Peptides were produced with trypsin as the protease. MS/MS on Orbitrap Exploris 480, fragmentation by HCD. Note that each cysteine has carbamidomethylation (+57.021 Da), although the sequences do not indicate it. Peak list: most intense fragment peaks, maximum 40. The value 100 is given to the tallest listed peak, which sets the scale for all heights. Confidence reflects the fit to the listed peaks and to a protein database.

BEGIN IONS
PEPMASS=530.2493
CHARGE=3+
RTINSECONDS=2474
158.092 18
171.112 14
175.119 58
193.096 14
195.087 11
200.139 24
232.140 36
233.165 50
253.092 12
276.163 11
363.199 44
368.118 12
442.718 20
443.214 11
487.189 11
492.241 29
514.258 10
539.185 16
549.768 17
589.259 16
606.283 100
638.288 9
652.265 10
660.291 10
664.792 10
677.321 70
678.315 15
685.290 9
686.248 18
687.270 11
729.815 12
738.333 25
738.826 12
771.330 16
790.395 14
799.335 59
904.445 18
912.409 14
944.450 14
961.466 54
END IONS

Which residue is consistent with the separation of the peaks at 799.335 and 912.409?
Difference 113.074, in line with leucine or isoleucine (L/I) (residue mass 113.084).

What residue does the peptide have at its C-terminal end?
R = arginine.

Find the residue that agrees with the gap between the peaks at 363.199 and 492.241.
It works out to 129.042, which fits glutamate (E) (residue mass 129.043).

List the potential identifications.
LFDDHGNIANESTR [firm, 99%]

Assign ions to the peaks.
y1 +R: 175.119
y2 +T: 276.163
y3 +S: 363.199
y4 +E: 492.241
y5 +N: 606.283
y6 +A: 677.321
y7 +I: 790.395
y8 +N: 904.445
y9 +G: 961.466
y10(2+) +H: 549.768
y12(2+) +DD: 664.792
y13(2+) +F: 738.333
b6: 685.290
b7 +N: 799.335
b8 +I: 912.409
y1-NH3: 158.092
y5-NH3: 589.259
y6-NH3: 660.291
y9-NH3: 944.450
y13-NH3(2+): 729.815
a2: 233.165
internal HG: 195.087
internal DH: 253.092
internal DDH: 368.118

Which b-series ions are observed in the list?
b6, b7 and b8.